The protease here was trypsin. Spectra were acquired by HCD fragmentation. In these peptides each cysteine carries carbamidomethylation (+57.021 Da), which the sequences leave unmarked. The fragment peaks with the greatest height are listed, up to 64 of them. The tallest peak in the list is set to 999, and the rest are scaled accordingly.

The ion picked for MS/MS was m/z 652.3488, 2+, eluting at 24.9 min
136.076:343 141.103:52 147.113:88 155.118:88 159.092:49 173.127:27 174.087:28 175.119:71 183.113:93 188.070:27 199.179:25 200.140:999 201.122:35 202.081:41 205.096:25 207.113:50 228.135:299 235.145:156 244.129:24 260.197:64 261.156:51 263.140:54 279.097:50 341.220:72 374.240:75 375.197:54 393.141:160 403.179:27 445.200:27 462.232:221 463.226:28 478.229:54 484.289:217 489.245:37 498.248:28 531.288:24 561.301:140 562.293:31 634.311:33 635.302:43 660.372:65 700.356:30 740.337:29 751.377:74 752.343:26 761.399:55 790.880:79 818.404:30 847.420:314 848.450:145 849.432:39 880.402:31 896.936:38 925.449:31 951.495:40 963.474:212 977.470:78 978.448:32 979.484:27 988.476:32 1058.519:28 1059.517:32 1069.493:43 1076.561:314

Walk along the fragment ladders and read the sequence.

Precursor at m/z 652.3488 and 2+, hence neutral mass 1302.683 Da.

y series (read from the C-terminus; start 19.018, water plus a proton):
y1 147.113: +128.095 = K
y2 261.156: +114.043 = N
y3 375.197: +114.041 = N
y4 462.232: +87.035 = S
y5 561.301: +99.069 = V
y6 660.372: +99.071 = V
y8 848.450: +188.078 = maybe G + M, or S + T; order not shown
y9 963.474: +115.024 = D
y10 1076.561: +113.087 = L/I
Step from the last y ion to MH+: 227.13 = maybe A + R, or L/I + N, or Q + V; order not shown

The b-ion series, read from the N-terminus, with a start of 1.007 (one proton):
b2 228.135: +227.128 = maybe A + R, or L/I + N, or Q + V; order not shown
b3 341.220: +113.085 = L/I

Together the steps give {227.128}LD{188.078}VVSNNK, with each open stretch written as its mass. L stands for leucine or isoleucine, which have the same mass.

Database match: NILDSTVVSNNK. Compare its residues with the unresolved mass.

NI weighs 227.127, for the gap of 227.128.
ST weighs 188.080, for the gap of 188.078.
The whole peptide comes to 1302.678 Da, against 1302.683 measured.

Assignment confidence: confident, 99%
Labelled peaks: 147.113: y1; 261.156: y2; 375.197: y3; 462.232: y4; 561.301: y5; 660.372: y6; 848.450: y8; 963.474: y9; 1076.561: y10; 228.135: b2; 341.220: b3; 244.129: y2-NH3; 445.200: y4-NH3; 200.140: a2; 173.127: internal-TV-CO; 174.087: internal-SN-CO; 183.113: internal-TV-H2O; 201.122: internal-TV; 202.081: internal-SN